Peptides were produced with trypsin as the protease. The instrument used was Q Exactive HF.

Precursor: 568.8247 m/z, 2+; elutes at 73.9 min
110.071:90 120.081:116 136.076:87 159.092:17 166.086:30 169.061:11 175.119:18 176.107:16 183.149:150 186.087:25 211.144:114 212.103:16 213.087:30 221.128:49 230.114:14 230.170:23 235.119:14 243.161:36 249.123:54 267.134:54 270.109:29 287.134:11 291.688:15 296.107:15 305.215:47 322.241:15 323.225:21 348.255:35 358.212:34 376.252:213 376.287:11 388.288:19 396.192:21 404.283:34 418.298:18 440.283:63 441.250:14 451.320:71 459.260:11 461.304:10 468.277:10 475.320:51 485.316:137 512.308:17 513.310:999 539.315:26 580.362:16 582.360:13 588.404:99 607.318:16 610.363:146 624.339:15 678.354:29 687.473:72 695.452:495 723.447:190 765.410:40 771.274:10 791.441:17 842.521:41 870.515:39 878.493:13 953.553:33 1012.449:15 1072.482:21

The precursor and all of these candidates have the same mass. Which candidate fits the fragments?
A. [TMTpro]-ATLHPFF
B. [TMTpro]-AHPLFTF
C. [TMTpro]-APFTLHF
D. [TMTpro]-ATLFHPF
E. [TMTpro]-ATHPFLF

B = [TMTpro]-AHPLFTF. Matched b and y ion counts: 2 for A, 8 for B, 2 for C, 2 for D and 2 for E.

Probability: 98%
Fragment ions:
110.071 imm. H
120.081 imm. F
166.086 y1
183.149 int(PL-CO)
211.144 int(PL)
235.119 int(HP)
249.123 y2-H2O
267.134 y2
305.215 tag ion
348.255 a1
358.212 int(PLF)
376.252 b1
396.192 y3-H2O
459.260 int(PLFT)
485.316 a2
513.310 b2
610.363 b3
624.339 y5
695.452 a4
723.447 b4
842.521 a5
870.515 b5
953.553 b6-H2O